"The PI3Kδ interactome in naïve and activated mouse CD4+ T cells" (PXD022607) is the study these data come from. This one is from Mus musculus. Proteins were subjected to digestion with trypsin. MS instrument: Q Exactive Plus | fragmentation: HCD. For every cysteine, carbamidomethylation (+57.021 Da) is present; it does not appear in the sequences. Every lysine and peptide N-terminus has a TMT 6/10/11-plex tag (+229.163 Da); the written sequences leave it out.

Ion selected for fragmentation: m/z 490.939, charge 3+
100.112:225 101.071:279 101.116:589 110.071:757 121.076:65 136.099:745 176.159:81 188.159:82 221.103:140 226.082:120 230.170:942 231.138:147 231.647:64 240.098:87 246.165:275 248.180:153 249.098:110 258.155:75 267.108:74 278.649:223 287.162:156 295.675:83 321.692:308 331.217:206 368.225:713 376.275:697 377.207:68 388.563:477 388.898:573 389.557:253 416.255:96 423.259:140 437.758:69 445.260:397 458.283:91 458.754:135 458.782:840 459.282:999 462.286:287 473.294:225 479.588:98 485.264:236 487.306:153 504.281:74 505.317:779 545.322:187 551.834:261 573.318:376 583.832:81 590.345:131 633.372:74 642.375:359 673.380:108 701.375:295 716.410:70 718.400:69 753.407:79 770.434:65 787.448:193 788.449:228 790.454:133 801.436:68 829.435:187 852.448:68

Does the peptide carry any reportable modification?
No reportable modification.

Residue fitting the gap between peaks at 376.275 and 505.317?
gap=129.042; residue=glutamate (E); residue mass=129.043

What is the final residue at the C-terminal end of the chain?
Lysine [K].

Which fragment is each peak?
y1 +K: 376.275
y2 +E: 505.317
y3 +H: 642.375
y3²⁺: 321.692
y4 +Q: 770.434
b1 +T: 331.217
b2 +N: 445.260
b3 +Q: 573.318
b4 +Q: 701.375
b5 +Q: 829.435
y2-H2O: 487.306
y4-NH3: 753.407
y4-NH3²⁺: 377.207
a3: 545.322
a4: 673.380
a5: 801.436
prec-NH3³⁺: 485.264
Imm-Q: 101.071
Imm-H: 110.071
intact tag: 230.170

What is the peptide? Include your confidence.
1. TNQQQHEK, probability 99%

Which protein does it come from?
PAX3- and PAX7-binding protein 1 (Paxbp1, P58501), residues 410 to 417.

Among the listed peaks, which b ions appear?
b1, b2, b3, b4 and b5.

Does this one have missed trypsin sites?
Zero missed sites.